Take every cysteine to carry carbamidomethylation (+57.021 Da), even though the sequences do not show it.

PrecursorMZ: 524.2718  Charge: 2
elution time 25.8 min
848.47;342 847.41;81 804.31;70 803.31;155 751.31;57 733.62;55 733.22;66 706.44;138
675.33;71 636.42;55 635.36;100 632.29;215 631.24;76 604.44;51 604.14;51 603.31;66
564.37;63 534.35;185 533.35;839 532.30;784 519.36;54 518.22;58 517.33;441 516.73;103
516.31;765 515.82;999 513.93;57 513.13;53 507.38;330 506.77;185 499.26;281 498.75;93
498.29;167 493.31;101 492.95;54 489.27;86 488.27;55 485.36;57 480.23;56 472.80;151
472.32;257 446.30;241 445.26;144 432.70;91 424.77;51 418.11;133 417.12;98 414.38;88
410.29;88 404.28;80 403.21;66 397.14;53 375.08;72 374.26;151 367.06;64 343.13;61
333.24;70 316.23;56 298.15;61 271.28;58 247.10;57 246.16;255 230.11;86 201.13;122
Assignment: LSDTVSAQAR (prob. 99%)
Elemental formula: C42H74N14O17
Precursor error: -6.3 ppm
Matched intensity: 27%
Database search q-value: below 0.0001
Organism: Prymnesium parvum
Fragment assignments: 532.30 = y5; 516.31 = b5; 246.16 = y2; 498.29 = b5-H2O; 374.26 = y3; 445.26 = y4; 201.13 = b2; 417.12 = b4; 847.41 = y8; 603.31 = b6; 298.15 = b3-H2O; 488.27 = a5

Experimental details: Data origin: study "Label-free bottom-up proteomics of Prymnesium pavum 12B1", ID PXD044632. Sample organism: Prymnesium parvum. Sample conditions: strain: 12B1; material: lyophilized cell pellet; extract: tryptic peptides (urea/SDS lysate). The proteins underwent trypsin digestion. Spectra were acquired by CID fragmentation; the instrument was Orbitrap Fusion. Low-resolution MS/MS; allow 0.5 m/z on fragment masses.